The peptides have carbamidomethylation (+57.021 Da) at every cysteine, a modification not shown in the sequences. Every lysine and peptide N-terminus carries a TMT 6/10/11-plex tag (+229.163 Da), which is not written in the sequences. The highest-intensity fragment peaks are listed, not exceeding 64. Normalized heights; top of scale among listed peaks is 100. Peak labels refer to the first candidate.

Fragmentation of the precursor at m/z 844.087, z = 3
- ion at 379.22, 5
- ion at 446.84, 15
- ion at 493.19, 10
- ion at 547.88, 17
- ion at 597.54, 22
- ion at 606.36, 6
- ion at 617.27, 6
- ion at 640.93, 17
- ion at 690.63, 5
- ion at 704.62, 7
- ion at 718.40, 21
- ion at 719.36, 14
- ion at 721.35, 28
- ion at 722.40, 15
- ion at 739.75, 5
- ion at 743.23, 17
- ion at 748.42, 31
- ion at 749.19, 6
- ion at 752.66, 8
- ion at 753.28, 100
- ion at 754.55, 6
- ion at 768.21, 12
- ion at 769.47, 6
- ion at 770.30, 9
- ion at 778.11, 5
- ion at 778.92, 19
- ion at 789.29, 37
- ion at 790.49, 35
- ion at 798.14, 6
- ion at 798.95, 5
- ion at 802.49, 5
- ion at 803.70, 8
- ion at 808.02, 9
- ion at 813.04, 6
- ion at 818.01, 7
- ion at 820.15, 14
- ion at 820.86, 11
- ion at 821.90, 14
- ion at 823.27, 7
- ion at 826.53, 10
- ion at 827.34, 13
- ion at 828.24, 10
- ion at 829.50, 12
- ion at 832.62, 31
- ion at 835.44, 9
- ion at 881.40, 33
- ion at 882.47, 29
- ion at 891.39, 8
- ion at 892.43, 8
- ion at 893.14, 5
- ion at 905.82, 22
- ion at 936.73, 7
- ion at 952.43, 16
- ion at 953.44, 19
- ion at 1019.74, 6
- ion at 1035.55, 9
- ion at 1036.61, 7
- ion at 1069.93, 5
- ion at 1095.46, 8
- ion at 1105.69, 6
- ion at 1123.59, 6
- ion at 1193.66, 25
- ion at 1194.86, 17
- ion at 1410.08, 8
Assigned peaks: 379.22 is y3, 493.19 is y4, 547.88 is b8++, 597.54 is b9++, 606.36 is y5, 640.93 is b10++, 721.35 is y6, 722.40 is y6 iso1, 748.42 is b12++, 754.55 is y15++, 802.49 is y7-H2O, 820.86 is b14++, 891.39 is y8, 905.82 is b16++, 1019.74 is b18++, 1035.55 is y10, 1193.66 is b9, 1194.86 is b9 iso1
Top candidate: SLEADFMAVSQSGSAVDLNGFR - 0.90
Mods: only the fixed ones | Molecular formula: C106[13C]4H173N28[15N]O37S | Theoretical neutral mass: 2529.2372 Da | Intensity explained: 29% | Source protein: EF-hand domain-containing protein (PAPYR_6433, A0ABQ8UF50) | Position in protein: 28-49 | Taxon: Paratrimastix pyriformis

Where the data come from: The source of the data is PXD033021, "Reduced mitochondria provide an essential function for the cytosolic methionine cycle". Organism of origin: Paratrimastix pyriformis. Sample details: material: cells; tmt channels: differential centrifugation subcellular fractions (LOPIT). The enzyme used for digestion was trypsin. The spectra come from Orbitrap Fusion, and fragmentation was by CID. Fragment masses are of low resolution, good to about 0.5 m/z.